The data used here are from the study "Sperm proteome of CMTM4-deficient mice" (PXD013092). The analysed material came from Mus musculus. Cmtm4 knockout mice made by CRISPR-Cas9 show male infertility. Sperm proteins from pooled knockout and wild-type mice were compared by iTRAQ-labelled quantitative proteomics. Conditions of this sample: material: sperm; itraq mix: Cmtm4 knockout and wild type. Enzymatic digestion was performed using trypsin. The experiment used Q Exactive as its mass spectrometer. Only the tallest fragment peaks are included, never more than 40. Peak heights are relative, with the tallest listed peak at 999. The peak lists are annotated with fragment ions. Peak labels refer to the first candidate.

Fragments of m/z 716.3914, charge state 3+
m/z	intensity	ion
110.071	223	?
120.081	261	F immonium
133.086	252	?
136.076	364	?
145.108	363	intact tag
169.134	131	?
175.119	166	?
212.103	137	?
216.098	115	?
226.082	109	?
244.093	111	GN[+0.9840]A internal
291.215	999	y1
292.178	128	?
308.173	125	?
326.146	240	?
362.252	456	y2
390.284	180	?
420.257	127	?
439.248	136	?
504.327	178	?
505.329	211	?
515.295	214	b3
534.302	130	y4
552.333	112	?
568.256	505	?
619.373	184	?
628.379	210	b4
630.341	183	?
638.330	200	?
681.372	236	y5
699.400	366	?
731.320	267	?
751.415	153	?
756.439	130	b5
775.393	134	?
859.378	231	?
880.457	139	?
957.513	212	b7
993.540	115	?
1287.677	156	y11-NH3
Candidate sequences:
#1 [+144.1021]-EQLLQSNPVLEAFGN[+0.9840]AK[+144.1021] (0.95)
PTMs: an iTRAQ 4-plex tag on the N-terminus, deamidation on N15 and an iTRAQ 4-plex tag on K17
Elemental formula: C90[13C]6H155N23[15N]2O30
Theoretical neutral mass: 2146.1514 Da
Explained intensity: 39%
Bond coverage: 8 of 16
Observed mass: 2146.152 Da
Stretches of unproven order: E1-L3, S6-N7, P8-A12, G14-N15